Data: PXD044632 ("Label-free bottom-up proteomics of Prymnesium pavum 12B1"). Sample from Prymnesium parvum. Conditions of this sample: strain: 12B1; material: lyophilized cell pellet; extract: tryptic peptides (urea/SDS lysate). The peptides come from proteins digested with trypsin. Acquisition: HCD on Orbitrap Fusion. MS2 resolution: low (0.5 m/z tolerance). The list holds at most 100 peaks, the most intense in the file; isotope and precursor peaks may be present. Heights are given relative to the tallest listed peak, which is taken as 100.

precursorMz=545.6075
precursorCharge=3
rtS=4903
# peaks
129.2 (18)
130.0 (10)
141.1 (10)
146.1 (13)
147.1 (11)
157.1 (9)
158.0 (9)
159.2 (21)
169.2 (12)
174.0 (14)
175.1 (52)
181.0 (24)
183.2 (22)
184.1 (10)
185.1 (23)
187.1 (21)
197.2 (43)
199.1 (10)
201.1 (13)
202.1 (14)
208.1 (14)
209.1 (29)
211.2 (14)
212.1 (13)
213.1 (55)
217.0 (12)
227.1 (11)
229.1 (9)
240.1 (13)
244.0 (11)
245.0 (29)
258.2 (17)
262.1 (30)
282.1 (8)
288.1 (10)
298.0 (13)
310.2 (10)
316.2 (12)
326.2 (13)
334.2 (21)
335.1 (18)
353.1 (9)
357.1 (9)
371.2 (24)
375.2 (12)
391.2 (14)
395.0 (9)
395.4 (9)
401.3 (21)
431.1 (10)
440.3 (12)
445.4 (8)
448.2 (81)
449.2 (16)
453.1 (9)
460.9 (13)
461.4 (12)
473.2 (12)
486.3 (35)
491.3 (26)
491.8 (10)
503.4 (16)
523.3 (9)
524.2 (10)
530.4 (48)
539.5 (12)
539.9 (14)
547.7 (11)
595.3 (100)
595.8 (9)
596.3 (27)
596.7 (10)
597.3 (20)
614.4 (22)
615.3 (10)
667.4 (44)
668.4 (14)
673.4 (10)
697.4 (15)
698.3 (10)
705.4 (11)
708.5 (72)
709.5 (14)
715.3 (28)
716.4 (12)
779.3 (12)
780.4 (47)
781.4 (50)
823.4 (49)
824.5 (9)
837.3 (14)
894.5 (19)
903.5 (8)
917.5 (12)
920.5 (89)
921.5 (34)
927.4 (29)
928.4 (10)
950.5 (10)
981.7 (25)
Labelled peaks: 175.1 -> y1 +R, 262.1 -> y2 +S, 448.2 -> y3 +W, 595.3 -> y4 +F, 708.5 -> y5 +I, 823.4 -> y6 +D, 920.5 -> y7 +P, 460.9 -> y7 2+, 258.2 -> b2 +KE, 371.2 -> b3 +I, 486.3 -> b4 +D, 715.3 -> b6 +QT, 927.4 -> b8 +PD, 157.1 -> y1-H2O, 240.1 -> b2-H2O, 159.2 -> W immonium, 449.2 -> y3 isotope, 709.5 -> y5 isotope, 716.4 -> b6 isotope, 824.5 -> y6 isotope, 921.5 -> y7 isotope, 928.4 -> b8 isotope
Assignment: KEIDQTPDIFWSR (0.99)
Modified residues: none
Elemental formula: C74H111N19O23
Monoisotopic mass: 1633.8100 Da
Precursor mass error: -5.7 ppm
Residues the ladder does not order: K1-E2, Q5-T6